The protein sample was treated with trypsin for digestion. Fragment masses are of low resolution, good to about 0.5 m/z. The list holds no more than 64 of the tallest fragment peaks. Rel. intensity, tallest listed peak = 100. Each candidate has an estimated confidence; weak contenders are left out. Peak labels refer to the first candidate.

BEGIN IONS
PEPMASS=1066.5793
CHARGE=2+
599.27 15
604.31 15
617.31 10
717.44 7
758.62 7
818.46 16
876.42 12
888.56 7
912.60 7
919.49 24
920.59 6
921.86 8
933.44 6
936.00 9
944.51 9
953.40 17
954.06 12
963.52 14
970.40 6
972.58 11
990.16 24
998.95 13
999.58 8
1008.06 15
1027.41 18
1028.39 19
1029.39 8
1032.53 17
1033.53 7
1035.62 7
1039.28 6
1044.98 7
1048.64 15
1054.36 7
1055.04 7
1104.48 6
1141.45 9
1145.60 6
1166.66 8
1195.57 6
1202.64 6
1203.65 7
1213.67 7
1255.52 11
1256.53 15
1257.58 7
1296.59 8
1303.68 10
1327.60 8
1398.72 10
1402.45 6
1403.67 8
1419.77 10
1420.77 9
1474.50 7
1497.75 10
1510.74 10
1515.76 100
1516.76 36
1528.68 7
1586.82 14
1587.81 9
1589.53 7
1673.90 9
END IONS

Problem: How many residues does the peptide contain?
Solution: 21 residues.

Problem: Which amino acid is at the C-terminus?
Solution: It is valine (V).

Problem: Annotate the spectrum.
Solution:
- y6, 604.31
- y7, 717.44
- y8, 818.46
- y9, 919.49
- y10, 1032.53
- y11, 1145.60
- y12, 1202.64
- y13, 1303.68
- y15, 1515.76
- y15^2, 758.62
- y16, 1586.82
- y17, 1673.90
- y19^2, 953.40
- b6, 617.31
- b12, 1213.67
- b15, 1528.68
- b19^2, 972.58
- b20^2, 1008.06
- y15-H2O, 1497.75
- b6-H2O, 599.27
- b10-NH3, 970.40
- b12-H2O, 1195.57
- b13-H2O, 1296.59
- b15-H2O, 1510.74
- y9 isotope, 920.59
- y10 isotope, 1033.53
- y15 isotope, 1516.76
- y16 isotope, 1587.81

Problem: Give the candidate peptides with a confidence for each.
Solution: IIMTSAPDTGLLTTIKGETAV
Posterior probability: 99%

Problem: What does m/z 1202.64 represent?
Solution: m/z 1202.64 is due to y12, that is, the last 12 residues (GLLTTIKGETAV), charge 1+.

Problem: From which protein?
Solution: Isochorismatase domain-containing protein 2, mitochondrial (CGI_10003157, K1PJT0), residues 184 to 204 (not unique: other genes encoding it, 1).

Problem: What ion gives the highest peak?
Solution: m/z 1515.76: y15, the last 15 residues (PDTGLLTTIKGETAV), charge 1+.